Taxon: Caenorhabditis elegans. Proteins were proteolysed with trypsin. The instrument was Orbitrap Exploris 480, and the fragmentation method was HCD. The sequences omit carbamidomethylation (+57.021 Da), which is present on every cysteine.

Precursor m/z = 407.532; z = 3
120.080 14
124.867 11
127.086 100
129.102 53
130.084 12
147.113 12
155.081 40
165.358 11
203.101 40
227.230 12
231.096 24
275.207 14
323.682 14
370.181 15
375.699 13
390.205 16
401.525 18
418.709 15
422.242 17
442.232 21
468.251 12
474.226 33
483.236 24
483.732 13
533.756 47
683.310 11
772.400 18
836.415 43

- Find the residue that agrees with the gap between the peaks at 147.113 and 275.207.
  Spacing 128.094 -> lysine (K), residue mass 128.095.

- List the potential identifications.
  GPTEGDELM[+15.9949]KK
ID confidence: 0.99

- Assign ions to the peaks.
  y1 = 147.11; y2 = 275.21; y3 = 422.24; y6++ = 390.21; y7 = 836.42; y7++ = 418.71; y8++ = 483.24; y9++ = 533.76; b2 = 155.08; y1-H2O = 129.10; y1-NH3 = 130.08; y5-H2O++ = 323.68; y8-H2O++ = 474.23; a2 = 127.09; parent-H2O+++ = 401.53; int TE-CO = 203.10; int TE = 231.10

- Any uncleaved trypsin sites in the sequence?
  1, namely after K10.

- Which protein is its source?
  Glucose-6-phosphate 1-dehydrogenase (gspd-1, Q27464), residues 496 to 506.

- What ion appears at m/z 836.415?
  The peak at m/z 836.415 is the ion y7, which here means the last 7 residues (GDELMKK), charge 1+.